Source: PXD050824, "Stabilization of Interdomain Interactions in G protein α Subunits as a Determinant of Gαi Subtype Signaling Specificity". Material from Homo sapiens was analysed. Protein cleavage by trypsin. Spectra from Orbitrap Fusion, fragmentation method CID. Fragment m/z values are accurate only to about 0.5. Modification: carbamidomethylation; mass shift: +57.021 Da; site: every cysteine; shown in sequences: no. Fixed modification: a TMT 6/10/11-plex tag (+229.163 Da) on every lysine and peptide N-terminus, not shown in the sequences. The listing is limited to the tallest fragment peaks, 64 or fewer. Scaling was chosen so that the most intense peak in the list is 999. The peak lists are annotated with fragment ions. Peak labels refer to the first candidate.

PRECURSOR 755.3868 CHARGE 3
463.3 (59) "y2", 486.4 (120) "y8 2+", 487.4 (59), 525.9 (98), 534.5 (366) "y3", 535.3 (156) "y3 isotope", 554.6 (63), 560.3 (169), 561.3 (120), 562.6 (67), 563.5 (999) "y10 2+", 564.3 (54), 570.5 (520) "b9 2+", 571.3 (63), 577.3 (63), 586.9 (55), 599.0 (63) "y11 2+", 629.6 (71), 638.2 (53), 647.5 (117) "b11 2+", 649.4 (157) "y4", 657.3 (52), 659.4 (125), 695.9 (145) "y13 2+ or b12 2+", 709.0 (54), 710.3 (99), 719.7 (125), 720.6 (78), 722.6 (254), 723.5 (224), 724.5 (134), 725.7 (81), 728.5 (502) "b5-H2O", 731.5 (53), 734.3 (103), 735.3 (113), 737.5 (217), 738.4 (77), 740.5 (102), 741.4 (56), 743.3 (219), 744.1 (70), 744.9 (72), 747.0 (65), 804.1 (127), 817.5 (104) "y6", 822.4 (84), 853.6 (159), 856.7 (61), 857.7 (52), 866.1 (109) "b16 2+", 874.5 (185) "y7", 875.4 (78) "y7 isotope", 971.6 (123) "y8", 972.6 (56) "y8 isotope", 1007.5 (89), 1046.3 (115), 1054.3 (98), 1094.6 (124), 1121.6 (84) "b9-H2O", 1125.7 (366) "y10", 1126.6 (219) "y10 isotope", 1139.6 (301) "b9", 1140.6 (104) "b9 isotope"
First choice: ATCAP[+15.9949]QHGAPGPGPADASK
Reliability: 45%
Next best: ATCAPQH[+15.9949]GAPGPGPADASK (20%)
The site of the modification is ambiguous.